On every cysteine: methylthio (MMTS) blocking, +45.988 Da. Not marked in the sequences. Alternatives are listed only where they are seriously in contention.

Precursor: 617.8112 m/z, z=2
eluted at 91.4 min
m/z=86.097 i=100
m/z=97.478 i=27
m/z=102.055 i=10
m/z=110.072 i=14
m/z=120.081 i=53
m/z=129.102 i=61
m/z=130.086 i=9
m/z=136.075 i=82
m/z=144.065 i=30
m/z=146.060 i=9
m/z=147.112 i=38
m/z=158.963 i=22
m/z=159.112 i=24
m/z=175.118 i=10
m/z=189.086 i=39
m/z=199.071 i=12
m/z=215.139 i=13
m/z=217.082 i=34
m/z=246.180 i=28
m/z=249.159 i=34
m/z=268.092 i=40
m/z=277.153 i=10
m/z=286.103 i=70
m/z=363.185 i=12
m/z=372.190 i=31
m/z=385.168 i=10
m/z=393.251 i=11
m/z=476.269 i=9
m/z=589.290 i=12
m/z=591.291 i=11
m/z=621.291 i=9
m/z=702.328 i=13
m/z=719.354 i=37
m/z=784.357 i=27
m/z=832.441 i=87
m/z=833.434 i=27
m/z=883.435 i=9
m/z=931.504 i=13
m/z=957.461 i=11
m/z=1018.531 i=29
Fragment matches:
147.11	y1 +K
363.19	y3 +SE
476.27	y4 +L
591.29	y5 +D
719.35	y6 +Q
832.44	y7 +I
931.50	y8 +V
1018.53	y9 +S
217.08	b2 +DT
129.10	y1-H2O
130.09	y1-NH3
702.33	y6-NH3
199.07	b2-H2O
286.10	b3-H2O
385.17	b4-H2O
189.09	a2
86.10	immonium L/I
102.06	immonium E
First choice: DTSVIQDLSEK
Estimated probability: 0.99
Calculated monoisotopic mass: 1233.6089 Da | Precursor error: -0.8 ppm | Intensity explained: 53% | Bonds covered: 8 of 10 | Source protein: Pre-mRNA-splicing helicase BRR2 (BRR2, P32639) | Protein positions: 305-315 | Organism: Saccharomyces cerevisiae

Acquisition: Organism: Saccharomyces cerevisiae. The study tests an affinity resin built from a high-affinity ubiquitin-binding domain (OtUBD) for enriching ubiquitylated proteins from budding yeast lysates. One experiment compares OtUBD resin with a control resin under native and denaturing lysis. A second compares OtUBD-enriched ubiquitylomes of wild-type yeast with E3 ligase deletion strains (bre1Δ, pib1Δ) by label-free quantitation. Conditions of this sample: material: whole cell lysate, affinity pulldown eluate; medium: YPD; time: mid-exponential phase. Protease: trypsin. MS instrument: Q Exactive.